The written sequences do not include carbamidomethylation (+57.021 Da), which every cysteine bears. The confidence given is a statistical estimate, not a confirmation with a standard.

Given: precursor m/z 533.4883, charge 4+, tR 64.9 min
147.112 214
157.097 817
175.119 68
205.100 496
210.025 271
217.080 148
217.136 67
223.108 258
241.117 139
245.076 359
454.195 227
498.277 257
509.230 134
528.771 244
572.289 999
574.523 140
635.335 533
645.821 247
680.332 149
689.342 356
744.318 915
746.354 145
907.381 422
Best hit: TMDEYNSFSGQHVHHVSR
ID confidence: fairly high
PTMs: none
Calculated monoisotopic mass: 2129.9337 Da
Cleavages seen: 8 of 17
Source protein: Uncharacterized protein (PP_3699, Q88GM2)
Protein's organism: Pseudomonas putida
Neutral mass: 2129.924 Da
Residues whose order the peaks leave open: T1-Y5, G10-V13, H15-S17
Assigned peaks: y(1) (175.12) | a(2) (205.10) | int DE-28 (217.08) | int DE (245.08) | y(4) (498.28) | y(9)^2+ (528.77) | y(10)^2+ (572.29) | y(5) (635.34) | y(11)^2+ (645.82) | y(12)-18^2+ (680.33) | y(12)^2+ (689.34) | y(13)^2+ (746.35)

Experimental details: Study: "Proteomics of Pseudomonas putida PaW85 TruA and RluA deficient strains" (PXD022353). Biological source: Pseudomonas putida KT2440. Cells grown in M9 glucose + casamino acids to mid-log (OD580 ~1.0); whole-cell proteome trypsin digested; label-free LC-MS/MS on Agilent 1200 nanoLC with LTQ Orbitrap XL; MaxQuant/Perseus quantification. Sample conditions: strain: PaW85 (KT2440 isogenic); material: whole cells; genotype: rluA deletion; medium: M9 glucose + casamino acids; time: mid-log phase. Protease for the digest: trypsin. Note that the instrument was LTQ Orbitrap XL.